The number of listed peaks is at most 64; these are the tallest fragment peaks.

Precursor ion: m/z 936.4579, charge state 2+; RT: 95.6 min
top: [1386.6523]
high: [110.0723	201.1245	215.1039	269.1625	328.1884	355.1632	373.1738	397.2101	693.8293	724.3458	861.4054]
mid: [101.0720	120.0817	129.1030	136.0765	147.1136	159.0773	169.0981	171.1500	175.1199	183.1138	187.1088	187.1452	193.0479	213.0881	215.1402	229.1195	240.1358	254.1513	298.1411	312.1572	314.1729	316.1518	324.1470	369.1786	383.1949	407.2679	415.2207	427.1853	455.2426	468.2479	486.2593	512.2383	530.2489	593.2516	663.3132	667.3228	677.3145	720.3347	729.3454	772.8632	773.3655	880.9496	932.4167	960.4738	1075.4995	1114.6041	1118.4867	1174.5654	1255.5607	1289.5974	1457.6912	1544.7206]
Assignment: VDISAPDVDVHGPDWHL (0.99)
Modifications: none | Monoisotopic mass: 1870.8850 Da | Matched intensity: 68% | From protein: Neuroblast differentiation-associated protein AHNAK (AHNAK, Q09666) | Protein positions: 1364-1380 | Organism: Homo sapiens | Neutral mass: 1870.901 Da | Order not shown by the fragments: V1-D2, P13-D14, H16-L17
Identified fragments:
- 110.0723: imm. H
- 159.0773: int. SA
- 169.0981: int. AP
- 183.1138: int. IS-H2O
- 187.1088: a2
- 201.1245: int. IS
- 213.0881: int. PD
- 215.1039: b2
- 229.1195: int. DI
- 269.1625: y2
- 298.1411: int. DIS-H2O
- 312.1572: int. PDV
- 314.1729: int. VDV
- 316.1518: int. DIS
- 324.1470: int. WH
- 328.1884: b3
- 383.1949: int. APDV
- 397.2101: b4-H2O
- 415.2207: b4
- 427.1853: int. PDVD
- 455.2426: y3
- 468.2479: b5-H2O
- 486.2593: b5
- 663.3132: int. PDVDVH
- 667.3228: y5
- 693.8293: y12^2
- 724.3458: y6
- 729.3454: y13^2
- 772.8632: y14^2
- 773.3655: y14^2 isotope
- 861.4054: y7
- 960.4738: y8
- 1075.4995: y9
- 1174.5654: y10
- 1289.5974: y11
- 1386.6523: y12
- 1457.6912: y13
- 1544.7206: y14

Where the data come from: The analysed material came from Homo sapiens. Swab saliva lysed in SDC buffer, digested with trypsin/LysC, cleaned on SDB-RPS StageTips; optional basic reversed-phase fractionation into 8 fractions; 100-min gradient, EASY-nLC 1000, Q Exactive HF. The sample: material: saliva; clinical group: healthy; fraction: 5. These are HCD spectra.